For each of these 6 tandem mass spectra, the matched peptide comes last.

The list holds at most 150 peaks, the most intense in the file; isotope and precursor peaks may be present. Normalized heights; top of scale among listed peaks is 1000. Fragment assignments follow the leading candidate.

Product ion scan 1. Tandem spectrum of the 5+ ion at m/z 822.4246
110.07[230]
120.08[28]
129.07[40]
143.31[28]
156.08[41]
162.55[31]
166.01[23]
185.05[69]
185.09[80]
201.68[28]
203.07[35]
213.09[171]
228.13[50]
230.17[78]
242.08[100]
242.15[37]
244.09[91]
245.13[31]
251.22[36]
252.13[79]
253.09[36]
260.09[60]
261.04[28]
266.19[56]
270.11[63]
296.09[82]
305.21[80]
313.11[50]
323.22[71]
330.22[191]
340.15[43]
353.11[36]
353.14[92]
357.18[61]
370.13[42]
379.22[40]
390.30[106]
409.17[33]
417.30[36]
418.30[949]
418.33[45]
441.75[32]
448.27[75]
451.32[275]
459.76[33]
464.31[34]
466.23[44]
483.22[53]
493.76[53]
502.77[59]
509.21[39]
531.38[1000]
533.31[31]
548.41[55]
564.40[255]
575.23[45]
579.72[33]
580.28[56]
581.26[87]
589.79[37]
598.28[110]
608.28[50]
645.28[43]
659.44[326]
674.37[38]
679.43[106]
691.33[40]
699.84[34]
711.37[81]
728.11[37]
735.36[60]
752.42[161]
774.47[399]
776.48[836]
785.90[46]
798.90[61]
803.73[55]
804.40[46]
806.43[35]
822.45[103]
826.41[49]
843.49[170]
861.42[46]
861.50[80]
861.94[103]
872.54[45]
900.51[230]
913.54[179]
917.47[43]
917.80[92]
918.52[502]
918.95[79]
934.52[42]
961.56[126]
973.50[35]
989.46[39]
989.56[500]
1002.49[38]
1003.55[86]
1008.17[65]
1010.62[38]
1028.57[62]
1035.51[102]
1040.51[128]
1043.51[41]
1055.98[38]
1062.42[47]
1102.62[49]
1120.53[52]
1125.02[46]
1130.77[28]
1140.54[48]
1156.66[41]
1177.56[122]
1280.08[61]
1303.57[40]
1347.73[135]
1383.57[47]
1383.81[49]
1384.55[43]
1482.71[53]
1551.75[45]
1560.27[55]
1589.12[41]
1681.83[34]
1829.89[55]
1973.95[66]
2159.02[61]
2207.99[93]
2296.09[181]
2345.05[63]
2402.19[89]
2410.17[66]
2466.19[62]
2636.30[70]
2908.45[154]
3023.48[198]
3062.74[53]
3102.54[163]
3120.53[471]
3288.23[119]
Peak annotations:
451.32,y1 +K[+304.2071]
564.40,y2 +I
679.43,y3 +D
776.48,y4 +P
913.54,y5 +H
1028.57,y6 +D
1177.56,y7 +C[+45.9877]
1551.75,y10 +NFI
918.95,y13 2+ +DAV
1973.95,y14 +H
2159.02,y16 +GQ
2296.09,y17 +H
803.73,y18 3+ +I
2636.30,y20 +NI
1008.17,y24 3+
1560.27,y25 2+ +P
1040.51,y25 3+
418.30,b1 +[+304.2071]-L
531.38,b2 +L
659.44,b3 +Q
774.47,b4 +D
861.50,b5 +S
918.52,b6 +G
989.56,b7 +A
448.27,y5-H2O 2+
580.28,y7-H2O 2+
843.49,b5-H2O
900.51,b6-H2O
390.30,a1
961.56,a7
129.07,internal GA
185.05,internal DS-H2O
185.09,internal PD-CO
203.07,internal DS
213.09,internal PD
228.13,internal LN
242.08,internal DSG-H2O
242.15,internal LQ
244.09,internal QD
253.09,internal HD
260.09,internal DSG
270.11,internal PDG
357.18,internal LQD
598.28,internal PDGTLN
110.07,Imm-H
120.08,Imm-F
305.21,whole tag
Proposed peptide: [+304.2071]-LLQDSGAPDGTLNIIHGQHDAVNFIC[+45.9877]DHPDIK[+304.2071]
How sure: very likely
Species: Mus musculus

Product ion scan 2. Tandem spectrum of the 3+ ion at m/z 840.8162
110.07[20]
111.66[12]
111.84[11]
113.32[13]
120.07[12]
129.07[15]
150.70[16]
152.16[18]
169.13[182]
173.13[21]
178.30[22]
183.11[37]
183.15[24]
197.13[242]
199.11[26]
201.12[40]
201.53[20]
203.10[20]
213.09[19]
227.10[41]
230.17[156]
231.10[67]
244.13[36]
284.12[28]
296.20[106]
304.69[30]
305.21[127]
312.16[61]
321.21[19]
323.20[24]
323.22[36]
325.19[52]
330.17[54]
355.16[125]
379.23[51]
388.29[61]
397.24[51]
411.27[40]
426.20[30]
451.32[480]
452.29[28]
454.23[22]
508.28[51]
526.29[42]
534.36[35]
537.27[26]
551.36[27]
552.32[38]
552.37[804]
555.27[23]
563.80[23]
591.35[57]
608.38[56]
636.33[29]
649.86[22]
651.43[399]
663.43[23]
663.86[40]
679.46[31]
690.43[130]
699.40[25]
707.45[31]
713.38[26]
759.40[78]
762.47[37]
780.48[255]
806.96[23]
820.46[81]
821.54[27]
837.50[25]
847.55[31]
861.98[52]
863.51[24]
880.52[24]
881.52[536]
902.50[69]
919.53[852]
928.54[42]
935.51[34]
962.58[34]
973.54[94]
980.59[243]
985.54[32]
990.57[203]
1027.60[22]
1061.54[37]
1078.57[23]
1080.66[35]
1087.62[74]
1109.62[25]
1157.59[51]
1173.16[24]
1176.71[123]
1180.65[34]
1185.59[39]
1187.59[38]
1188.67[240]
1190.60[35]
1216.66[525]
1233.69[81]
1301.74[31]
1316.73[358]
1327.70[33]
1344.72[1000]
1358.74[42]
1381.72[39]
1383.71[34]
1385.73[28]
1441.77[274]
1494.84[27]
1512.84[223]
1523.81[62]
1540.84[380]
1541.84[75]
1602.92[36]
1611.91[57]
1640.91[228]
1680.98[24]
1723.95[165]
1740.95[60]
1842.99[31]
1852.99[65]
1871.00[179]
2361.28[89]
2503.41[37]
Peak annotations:
451.32,y1 +K[+304.2071]
552.37,y2 +T
651.43,y3 +V
780.48,y4 +E
881.52,y5 +T
980.59,y6 +V
1176.71,y8 +PV
452.29,b1 +[+304.2071]-F
608.38,b2 +R
304.69,b2 2+
707.45,b3 +V
919.53,b5 +PD
990.57,b6 +A
1087.62,b7 +P
1216.66,b8 +E
1344.72,b9 +Q
1441.77,b10 +P
1540.84,b11 +V
820.46,b12 2+ +V
1740.95,b13 +T
935.51,b14 2+ +E
534.36,y2-H2O
762.47,y4-H2O
863.51,y5-H2O
962.58,y6-H2O
1512.84,y11-H2O
591.35,b2-NH3
690.43,b3-NH3
902.50,b5-NH3
973.54,b6-NH3
1327.70,b9-NH3
663.86,b9-H2O 2+
1523.81,b11-NH3
861.98,b13-H2O 2+
679.46,a3
1188.67,a8
1316.73,a9
169.13,internal VP-CO
173.13,internal VT-CO
183.11,internal VT-H2O
197.13,internal VP
199.11,internal PE-CO
201.12,internal VT
203.10,internal TE-CO
213.09,internal PD
227.10,internal PE
231.10,internal TE
284.12,internal PDA
296.20,internal PVV
312.16,internal VPD
325.19,internal QPV
330.17,internal VTE
355.16,internal PEQ
397.24,internal PVVT
426.20,internal APEQ
454.23,internal EQPV
526.29,internal PVVTE
305.21,whole tag
1541.84,b11 M+1
Proposed peptide: [+304.2071]-FRVPDAPEQPVVTEVTK[+304.2071]
How sure: near certain
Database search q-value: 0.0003
Species: Mus musculus
Order not shown by the fragments: P4-D5

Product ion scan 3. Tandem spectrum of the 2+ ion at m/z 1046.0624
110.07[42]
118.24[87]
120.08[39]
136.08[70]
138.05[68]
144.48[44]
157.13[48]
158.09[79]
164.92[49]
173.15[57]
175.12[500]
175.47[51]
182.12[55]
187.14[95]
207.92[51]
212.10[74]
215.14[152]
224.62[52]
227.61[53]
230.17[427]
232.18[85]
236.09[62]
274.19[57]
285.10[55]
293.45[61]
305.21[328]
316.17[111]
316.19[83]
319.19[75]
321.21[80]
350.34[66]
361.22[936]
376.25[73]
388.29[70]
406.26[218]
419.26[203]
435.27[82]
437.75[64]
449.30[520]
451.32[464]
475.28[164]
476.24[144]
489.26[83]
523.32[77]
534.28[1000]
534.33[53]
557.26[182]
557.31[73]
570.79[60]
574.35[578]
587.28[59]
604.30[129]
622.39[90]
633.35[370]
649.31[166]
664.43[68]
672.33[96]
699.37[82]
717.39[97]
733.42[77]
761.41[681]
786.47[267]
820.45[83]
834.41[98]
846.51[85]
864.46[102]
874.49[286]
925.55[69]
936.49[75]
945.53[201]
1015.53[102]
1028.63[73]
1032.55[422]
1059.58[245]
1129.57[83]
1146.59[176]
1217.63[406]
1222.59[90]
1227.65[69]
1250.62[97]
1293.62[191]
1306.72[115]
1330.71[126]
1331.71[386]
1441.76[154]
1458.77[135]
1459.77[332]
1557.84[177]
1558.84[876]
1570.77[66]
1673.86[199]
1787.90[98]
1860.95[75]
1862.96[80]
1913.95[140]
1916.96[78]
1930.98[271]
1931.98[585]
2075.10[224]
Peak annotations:
175.12,y1 +R
274.19,y2 +V
361.22,y3 +S
476.24,y4 +D
604.30,y5 +Q
717.39,y6 +I
864.46,y7 +F
1032.55,y9 +PA
1146.59,y10 +N
1217.63,y11 +A
1330.71,y12 +I
1458.77,y13 +Q
1557.84,y14 +V
419.26,b1 +[+304.2071]-N
534.28,b2 +D
633.35,b3 +V
761.41,b4 +Q
874.49,b5 +I
945.53,b6 +A
1059.58,b7 +N
1227.65,b9 +PA
158.09,y1-NH3
587.28,y5-NH3
1015.53,y9-NH3
1129.57,y10-NH3
1441.76,y13-NH3
733.42,a4
212.10,internal NP
316.17,internal PAF
557.31,internal PAFIQ
672.33,internal PAFIQD
120.08,Imm-F
305.21,whole tag
Proposed peptide: [+304.2071]-NDVQIANPAFIQDSVR
How sure: near certain
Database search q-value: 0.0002
Species: Mus musculus
Order not shown by the fragments: P8-A9

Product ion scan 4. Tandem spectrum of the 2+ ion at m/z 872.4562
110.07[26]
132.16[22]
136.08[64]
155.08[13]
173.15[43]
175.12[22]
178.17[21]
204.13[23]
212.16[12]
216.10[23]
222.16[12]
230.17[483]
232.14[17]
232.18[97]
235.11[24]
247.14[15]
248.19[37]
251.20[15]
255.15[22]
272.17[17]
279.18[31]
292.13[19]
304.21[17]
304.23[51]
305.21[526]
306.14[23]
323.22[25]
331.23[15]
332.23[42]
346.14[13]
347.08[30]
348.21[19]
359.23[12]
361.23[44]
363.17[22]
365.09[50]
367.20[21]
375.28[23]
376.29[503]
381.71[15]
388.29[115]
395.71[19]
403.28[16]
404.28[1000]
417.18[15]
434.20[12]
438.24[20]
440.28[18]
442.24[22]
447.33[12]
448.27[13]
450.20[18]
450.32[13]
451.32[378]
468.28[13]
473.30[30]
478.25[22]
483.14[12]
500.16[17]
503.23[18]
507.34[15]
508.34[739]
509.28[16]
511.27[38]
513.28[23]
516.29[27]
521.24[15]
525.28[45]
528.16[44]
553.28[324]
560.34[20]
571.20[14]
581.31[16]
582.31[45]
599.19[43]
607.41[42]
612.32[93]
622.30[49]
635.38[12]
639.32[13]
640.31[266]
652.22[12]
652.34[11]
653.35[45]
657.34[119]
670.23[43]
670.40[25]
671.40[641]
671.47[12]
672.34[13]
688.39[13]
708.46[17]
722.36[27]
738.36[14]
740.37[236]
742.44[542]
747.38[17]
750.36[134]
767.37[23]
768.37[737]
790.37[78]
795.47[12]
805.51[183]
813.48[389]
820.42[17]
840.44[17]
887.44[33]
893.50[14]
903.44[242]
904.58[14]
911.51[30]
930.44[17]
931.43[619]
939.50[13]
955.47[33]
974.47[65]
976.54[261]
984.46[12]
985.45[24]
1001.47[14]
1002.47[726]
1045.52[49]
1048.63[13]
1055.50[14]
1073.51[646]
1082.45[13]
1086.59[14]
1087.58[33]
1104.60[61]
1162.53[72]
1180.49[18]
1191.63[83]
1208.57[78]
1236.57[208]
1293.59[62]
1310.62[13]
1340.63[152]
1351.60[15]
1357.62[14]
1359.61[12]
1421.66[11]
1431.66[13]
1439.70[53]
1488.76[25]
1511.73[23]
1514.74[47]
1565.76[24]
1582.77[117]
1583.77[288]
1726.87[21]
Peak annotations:
451.32,y1 +K[+304.2071]
508.34,y2 +G
671.40,y3 +Y
742.44,y4 +A
813.48,y5 +A
976.54,y6 +Y
1104.60,y7 +Q
1191.63,y8 +S
1340.63,y9 +C[+45.9877]
404.28,b1 +[+304.2071]-V
553.28,b2 +C[+45.9877]
640.31,b3 +S
768.37,b4 +Q
931.43,b5 +Y
1002.47,b6 +A
1073.51,b7 +A
1236.57,b8 +Y
1293.59,b9 +G
1087.58,y7-NH3
622.30,b3-H2O
750.36,b4-H2O
984.46,b6-H2O
985.45,b6-NH3
1055.50,b7-H2O
376.29,a1
525.28,a2
612.32,a3
740.37,a4
903.44,a5
974.47,a6
1045.52,a7
1208.57,a8
216.10,internal SQ
235.11,internal YA
292.13,internal QY
306.14,internal YAA
347.08,internal C[+45.9877]SQ-H2O
363.17,internal QYA
365.09,internal C[+45.9877]SQ
434.20,internal QYAA
450.20,internal SQYA
528.16,internal C[+45.9877]SQY
136.08,Imm-Y
305.21,whole tag
Proposed peptide: [+304.2071]-VC[+45.9877]SQYAAYGK[+304.2071]
How sure: very likely
Species: Mus musculus

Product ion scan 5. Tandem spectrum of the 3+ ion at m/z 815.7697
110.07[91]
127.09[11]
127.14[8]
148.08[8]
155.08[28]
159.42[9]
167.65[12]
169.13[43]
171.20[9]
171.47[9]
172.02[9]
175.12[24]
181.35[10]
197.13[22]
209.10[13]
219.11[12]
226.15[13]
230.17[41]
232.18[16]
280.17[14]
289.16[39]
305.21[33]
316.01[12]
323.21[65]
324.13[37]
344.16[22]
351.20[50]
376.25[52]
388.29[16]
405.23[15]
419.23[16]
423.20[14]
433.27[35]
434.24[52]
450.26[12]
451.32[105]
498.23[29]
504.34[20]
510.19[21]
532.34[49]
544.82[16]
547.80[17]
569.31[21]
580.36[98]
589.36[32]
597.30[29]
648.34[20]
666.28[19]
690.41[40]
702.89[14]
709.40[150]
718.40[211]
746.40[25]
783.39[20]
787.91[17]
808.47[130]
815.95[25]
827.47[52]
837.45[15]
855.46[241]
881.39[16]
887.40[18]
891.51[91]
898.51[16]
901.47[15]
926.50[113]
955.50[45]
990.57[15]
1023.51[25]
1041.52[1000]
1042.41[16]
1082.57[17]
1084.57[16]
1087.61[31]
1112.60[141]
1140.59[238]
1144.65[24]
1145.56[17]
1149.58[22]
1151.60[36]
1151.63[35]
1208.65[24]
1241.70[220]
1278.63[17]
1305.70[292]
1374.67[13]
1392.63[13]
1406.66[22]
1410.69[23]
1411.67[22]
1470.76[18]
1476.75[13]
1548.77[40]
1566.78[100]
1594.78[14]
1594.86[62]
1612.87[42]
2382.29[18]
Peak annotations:
451.32,y1 +K[+304.2071]
580.36,y2 +E
709.40,y3 +E
808.47,y4 +V
955.50,y5 +M[+15.9949]
1151.63,y7 +PV
1208.65,y8 +G
1305.70,y9 +P
702.89,y10 2+ +V
376.25,b1 +[+304.2071]-A
433.27,b2 +G
532.34,b3 +V
589.36,b4 +G
718.40,b5 +E
855.46,b6 +H
926.50,b7 +A
1041.52,b8 +D
1140.59,b9 +V
891.51,y5-CH4SO
990.57,y6-CH4SO
1144.65,y8-CH4SO
1241.70,y9-CH4SO
837.45,b6-H2O
419.23,b6-H2O 2+
1023.51,b8-H2O
504.34,a3
690.41,a5
827.47,a6
1112.60,a9
127.09,internal PG-CO
155.08,internal PG
169.13,internal VP-CO
197.13,internal VP
209.10,internal HA
324.13,internal GEH
344.16,internal PVM[+15.9949]
351.20,internal VPGP
423.20,internal VGEH
498.23,internal PGPVM[+15.9949]
597.30,internal PGPVM[+15.9949]V
110.07,Imm-H
305.21,whole tag
Proposed peptide: [+304.2071]-AGVGEHADVPGPVM[+15.9949]VEEK[+304.2071]
How sure: near certain
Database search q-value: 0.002
Order not shown by the fragments: P12-V13

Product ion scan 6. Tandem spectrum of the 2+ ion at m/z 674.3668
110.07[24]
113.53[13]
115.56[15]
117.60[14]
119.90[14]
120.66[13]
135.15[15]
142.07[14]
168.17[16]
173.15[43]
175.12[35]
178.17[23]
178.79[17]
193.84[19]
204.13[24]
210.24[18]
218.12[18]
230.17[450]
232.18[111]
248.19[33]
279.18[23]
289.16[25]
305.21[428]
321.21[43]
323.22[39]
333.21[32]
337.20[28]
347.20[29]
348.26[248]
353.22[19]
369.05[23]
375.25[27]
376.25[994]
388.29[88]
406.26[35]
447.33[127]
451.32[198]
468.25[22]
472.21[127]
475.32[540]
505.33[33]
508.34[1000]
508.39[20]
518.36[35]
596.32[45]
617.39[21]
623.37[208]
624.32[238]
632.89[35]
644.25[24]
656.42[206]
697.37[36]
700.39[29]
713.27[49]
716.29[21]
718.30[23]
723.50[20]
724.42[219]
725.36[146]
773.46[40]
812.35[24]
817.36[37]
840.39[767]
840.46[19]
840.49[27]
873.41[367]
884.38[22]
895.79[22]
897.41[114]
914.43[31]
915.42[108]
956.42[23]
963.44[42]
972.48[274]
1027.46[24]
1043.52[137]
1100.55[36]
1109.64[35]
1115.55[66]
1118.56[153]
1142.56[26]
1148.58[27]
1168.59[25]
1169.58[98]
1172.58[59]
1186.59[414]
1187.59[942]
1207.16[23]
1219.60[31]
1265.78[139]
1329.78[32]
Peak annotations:
451.32,y1 +K[+304.2071]
508.34,y2 +G
623.37,y3 +D
724.42,y4 +T
873.41,y5 +C[+45.9877]
972.48,y6 +V
376.25,b1 +[+304.2071]-A
475.32,b2 +V
624.32,b3 +C[+45.9877]
725.36,b4 +T
840.39,b5 +D
897.41,b6 +G
348.26,a1
447.33,a2
596.32,a3
697.37,a4
305.21,whole tag
135.15,reporter
Proposed peptide: [+304.2071]-AVC[+45.9877]TDGK[+304.2071]
How sure: very likely
Species: Mus musculus

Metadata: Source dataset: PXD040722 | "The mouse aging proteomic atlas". The sample comes from Mus musculus. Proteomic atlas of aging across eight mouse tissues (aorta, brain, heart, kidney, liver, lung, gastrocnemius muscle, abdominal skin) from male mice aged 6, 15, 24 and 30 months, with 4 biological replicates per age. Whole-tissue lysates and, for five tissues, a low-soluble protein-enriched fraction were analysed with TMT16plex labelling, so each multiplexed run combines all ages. The proteins had been digested by trypsin. The data come from Orbitrap Fusion Lumos.